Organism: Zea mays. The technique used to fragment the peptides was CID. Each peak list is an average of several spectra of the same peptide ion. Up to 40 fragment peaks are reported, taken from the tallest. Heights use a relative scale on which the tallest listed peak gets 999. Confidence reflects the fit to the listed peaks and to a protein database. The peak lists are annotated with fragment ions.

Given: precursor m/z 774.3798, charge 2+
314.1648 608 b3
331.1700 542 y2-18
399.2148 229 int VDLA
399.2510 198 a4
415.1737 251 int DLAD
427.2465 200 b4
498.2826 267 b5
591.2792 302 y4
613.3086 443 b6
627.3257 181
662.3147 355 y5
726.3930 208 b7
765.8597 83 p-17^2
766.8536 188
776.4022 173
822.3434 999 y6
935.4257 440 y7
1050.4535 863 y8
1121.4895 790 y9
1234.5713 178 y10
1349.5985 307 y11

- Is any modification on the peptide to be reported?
  Yes, this peptide carries carbamidomethylation on C8 and oxidation on W12.

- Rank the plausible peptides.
  VVDLADIC[Carbamidomethyl]ANQW[Oxidation]K [99%]

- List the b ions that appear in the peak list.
  b3, b4, b5, b6 and b7.

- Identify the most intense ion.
  For m/z 822.3434, the assignment is y6: the last 6 residues (CANQWK), charge 1+.

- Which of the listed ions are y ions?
  y4, y5, y6, y7, y8, y9, y10 and y11.